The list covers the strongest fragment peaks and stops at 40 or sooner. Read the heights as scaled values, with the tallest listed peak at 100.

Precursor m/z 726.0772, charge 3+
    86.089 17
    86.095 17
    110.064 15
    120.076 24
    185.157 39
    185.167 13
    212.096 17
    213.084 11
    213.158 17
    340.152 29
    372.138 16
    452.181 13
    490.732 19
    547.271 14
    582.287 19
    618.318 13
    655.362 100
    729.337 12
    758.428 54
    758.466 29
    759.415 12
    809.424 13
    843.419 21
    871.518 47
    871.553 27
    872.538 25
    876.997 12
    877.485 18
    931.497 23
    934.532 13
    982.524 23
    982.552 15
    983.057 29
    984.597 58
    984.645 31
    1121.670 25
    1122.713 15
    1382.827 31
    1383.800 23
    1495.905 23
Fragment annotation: 758.428 -> y(6); 871.518 -> y(7) +L; 984.597 -> y(8) +L; 1121.670 -> y(9) +H; 876.997 -> y(14)^2+; 982.524 -> y(16)^2+ +PN; 213.158 -> b(2) +LV; 185.167 -> a(2); 582.287 -> internal PNQEI; 86.095 -> immonium L/I
First choice: LVPNQEINFHLLGNLWLR (highly likely)
PTMs: none; Formula: C102H158N28O25; Backbone bonds with an ion: 6 of 17; Order taken from the database: L1-V2, P3-N4, Q5-F9, G13-R18

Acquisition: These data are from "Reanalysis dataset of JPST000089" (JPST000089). The specimen is from Homo sapiens. Recorded for this sample: strain: TIG-120; material: dermal fibroblast cells. Proteolysis: trypsin. The experiment used TripleTOF 5600 as its mass spectrometer.